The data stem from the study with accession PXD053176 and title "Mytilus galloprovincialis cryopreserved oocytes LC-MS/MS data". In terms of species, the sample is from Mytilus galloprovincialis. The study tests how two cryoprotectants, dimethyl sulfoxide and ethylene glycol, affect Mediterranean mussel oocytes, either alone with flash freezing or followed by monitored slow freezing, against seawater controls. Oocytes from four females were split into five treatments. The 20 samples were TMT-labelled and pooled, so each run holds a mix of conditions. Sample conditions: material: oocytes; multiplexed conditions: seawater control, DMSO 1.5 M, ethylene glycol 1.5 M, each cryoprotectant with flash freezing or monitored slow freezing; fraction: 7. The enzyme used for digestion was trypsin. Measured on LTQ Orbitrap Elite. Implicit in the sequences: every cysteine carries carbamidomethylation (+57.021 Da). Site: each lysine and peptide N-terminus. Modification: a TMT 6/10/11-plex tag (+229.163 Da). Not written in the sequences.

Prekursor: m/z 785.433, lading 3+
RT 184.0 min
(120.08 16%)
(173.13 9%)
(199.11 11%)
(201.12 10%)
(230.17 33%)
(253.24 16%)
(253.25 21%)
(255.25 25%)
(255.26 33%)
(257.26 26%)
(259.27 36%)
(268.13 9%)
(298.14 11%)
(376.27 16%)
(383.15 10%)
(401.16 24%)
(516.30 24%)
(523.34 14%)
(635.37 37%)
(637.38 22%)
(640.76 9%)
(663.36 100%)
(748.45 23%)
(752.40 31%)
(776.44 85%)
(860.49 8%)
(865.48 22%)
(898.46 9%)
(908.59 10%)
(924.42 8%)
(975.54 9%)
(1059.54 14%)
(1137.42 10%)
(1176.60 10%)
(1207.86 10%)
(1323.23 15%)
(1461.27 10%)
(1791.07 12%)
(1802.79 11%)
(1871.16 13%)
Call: AGTGFLPTSDLSLIDNFK
Chance of being right: 0.99
PTMs: only the fixed ones
Formula: C102[13C]8H174N22[15N]2O32
Share of listed intensity explained: 59%
Backbone bonds with an ion: 9 of 17
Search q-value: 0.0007
Protein match: Small ribosomal subunit protein mS29 (MGAL_10B026327, A0A8B6FYB5)
Protein positions: 302-319
Observed mass: 2353.277 Da
Order not fixed by the main ion series: A1-G4, P7-D10, L11-L13
Fragment matches: Imm-F = 120.08, internal LS-CO = 173.13, internal PT = 199.11, internal LS = 201.12, tag ion = 230.17, y1 = 376.27, internal PTSD = 401.16, b4 = 516.30, y2 = 523.34, a5 = 635.37, y3 = 637.38, b5 = 663.36, a6 = 748.45, y4 = 752.40, b6 = 776.44, y5 = 865.48, b10 = 1176.60